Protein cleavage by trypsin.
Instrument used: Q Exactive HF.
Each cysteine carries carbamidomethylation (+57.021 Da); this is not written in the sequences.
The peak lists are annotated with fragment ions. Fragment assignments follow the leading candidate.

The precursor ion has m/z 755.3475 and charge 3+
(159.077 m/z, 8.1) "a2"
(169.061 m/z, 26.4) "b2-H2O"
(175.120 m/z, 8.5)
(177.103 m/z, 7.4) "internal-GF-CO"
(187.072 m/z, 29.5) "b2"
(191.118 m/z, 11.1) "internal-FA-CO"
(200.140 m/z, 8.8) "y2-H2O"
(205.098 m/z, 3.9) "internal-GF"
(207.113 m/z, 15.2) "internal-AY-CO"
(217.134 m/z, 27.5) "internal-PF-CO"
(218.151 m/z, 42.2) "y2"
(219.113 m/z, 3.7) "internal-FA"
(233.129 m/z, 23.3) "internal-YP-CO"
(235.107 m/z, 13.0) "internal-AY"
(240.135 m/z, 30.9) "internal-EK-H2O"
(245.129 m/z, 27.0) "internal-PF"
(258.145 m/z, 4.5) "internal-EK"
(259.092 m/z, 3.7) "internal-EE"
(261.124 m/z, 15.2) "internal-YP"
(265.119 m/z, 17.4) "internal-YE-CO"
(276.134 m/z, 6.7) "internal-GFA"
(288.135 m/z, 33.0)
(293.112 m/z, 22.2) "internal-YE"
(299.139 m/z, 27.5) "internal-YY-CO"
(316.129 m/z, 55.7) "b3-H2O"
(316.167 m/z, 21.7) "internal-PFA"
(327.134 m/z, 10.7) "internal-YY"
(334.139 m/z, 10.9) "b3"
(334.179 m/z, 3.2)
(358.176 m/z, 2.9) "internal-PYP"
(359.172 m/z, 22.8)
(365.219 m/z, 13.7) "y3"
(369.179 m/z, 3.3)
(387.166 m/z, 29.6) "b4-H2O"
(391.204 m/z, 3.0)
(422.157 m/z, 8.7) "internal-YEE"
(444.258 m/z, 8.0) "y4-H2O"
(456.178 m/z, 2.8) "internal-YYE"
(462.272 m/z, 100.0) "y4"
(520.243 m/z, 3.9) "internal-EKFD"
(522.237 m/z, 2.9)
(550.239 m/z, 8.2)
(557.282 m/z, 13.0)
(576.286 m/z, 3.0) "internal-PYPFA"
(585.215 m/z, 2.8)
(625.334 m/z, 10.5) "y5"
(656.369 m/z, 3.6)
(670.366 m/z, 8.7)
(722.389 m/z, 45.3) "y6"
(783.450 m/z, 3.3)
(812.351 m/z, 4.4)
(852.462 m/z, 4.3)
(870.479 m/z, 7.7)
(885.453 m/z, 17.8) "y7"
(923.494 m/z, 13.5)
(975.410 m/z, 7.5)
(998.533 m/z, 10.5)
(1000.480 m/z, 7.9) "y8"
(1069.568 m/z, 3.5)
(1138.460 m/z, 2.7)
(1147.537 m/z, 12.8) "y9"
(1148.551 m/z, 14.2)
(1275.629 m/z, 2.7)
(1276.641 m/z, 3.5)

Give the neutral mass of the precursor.
The expression (m/z − 1.00728) × 3 evaluates to 2263.021 Da.

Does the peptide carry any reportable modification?
Nope.

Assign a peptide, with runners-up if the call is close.
- EGFAYYEEKFDYPYPFAK, 0.99
Likely co-fragmented peptide: VRPEQLEALASAGASLLGTSHR/3 at m/z 755.07, with 175.120 = y1, 557.282 = y5, 670.366 = y6, 783.450 = y7, 852.462 = b7, 870.479 = y8, 923.494 = b8, 998.533 = y10